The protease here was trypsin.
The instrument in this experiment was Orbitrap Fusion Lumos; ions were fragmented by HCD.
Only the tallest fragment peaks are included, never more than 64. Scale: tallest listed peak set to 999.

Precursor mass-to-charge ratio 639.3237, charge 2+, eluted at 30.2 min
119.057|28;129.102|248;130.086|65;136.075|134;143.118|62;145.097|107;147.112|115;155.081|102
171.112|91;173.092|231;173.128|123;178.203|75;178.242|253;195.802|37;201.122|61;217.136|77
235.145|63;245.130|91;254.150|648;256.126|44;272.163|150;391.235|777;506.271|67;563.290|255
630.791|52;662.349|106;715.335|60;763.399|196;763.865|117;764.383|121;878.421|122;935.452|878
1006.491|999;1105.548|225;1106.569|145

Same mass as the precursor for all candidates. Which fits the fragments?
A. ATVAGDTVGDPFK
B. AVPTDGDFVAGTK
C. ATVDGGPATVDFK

Candidate A: ATVAGDTVGDPFK. b and y ions that find a matching peak: 12 for A, 2 for B and 5 for C.

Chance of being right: 0.99
Explained peaks: 147.112 is y1, 391.235 is y3, 506.271 is y4, 563.290 is y5, 662.349 is y6, 763.399 is y7, 878.421 is y8, 935.452 is y9, 1006.491 is y10, 1105.548 is y11, 173.092 is b2, 272.163 is b3, 129.102 is y1-H2O, 130.086 is y1-NH3, 155.081 is b2-H2O, 254.150 is b3-H2O, 145.097 is a2, 143.118 is internal VA-CO, 171.112 is internal VA, 217.136 is internal PF-CO, 245.130 is internal PF